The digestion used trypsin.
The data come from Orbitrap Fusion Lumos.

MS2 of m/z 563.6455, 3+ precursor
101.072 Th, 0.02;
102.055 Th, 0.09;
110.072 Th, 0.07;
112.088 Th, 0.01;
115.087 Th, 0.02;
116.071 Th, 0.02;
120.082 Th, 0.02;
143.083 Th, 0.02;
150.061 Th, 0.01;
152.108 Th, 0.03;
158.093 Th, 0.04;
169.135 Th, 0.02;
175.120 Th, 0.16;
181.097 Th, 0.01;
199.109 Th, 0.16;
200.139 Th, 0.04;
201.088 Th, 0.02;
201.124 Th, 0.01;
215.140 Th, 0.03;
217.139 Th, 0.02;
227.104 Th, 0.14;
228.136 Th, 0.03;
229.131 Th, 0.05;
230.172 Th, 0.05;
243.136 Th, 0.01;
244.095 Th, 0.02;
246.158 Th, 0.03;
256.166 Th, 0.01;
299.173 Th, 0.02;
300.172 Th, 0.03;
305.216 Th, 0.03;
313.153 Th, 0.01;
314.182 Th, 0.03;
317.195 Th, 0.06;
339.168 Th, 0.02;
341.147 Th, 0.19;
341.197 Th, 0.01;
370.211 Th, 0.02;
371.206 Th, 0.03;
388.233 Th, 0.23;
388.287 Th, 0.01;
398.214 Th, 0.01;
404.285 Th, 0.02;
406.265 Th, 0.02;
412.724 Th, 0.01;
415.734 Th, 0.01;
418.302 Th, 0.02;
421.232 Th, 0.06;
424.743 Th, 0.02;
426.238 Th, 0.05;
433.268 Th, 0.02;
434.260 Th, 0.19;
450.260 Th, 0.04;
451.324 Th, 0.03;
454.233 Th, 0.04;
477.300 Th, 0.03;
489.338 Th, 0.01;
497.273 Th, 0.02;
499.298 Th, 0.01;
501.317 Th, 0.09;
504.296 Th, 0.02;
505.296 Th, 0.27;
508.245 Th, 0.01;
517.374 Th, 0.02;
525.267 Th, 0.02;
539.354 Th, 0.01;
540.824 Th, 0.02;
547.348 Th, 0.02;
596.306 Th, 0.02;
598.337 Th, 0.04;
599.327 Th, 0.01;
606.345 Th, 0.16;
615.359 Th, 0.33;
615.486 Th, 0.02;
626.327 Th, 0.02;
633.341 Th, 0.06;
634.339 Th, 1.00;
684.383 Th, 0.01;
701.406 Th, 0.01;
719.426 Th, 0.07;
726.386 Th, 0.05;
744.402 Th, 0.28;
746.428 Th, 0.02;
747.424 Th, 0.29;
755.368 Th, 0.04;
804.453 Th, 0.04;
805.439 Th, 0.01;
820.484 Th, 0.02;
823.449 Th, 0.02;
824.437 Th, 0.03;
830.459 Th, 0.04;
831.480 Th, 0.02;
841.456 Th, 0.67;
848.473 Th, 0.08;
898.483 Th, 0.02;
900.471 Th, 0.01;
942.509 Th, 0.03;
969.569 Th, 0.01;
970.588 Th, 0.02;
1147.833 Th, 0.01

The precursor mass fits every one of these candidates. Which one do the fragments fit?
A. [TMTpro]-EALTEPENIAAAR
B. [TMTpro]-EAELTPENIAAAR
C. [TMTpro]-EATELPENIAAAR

Option B, [TMTpro]-EAELTPENIAAAR. Match counts for b and y ions: 13 for A, 15 for B and 13 for C.

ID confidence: near certain
Fragment ions: 634.339: b3 | 841.456: y8 | 615.359: y6 | 747.424: b4 | 744.402: y7 | 505.296: b2 | 388.233: y4 | 434.260: b1 | 341.147: int PEN | 175.120: y1 | 606.345: a3 | 199.109: int TP | 227.104: int PE | 102.055: imm(E) | 501.317: y5 | 848.473: b5 | 719.426: a4 | 421.232: y8++ | 317.195: y3 | 726.386: y7-H2O | 229.131: y2-NH3 | 830.459: b5-H2O | 200.139: int NI-CO | 598.337: y6-NH3 | 158.093: y1-NH3 | 454.233: int PENI | 305.216: intact tag | 477.300: a2 | 215.140: int LT | 824.437: y8-NH3 | 942.509: y9 | 228.136: int NI | 371.206: y4-NH3 | 246.158: y2 | 406.265: a1 | 299.173: int NIA | 244.095: int EN | 143.083: int AA | 525.267: int PENIA | 823.449: y8-H2O | 201.088: int AE | 370.211: int NIAA | 115.087: int AA-CO | 596.306: int PENIAA | 112.088: imm(R-NH3) | 181.097: int TP-H2O | 256.166: int IAA | 243.136: int EL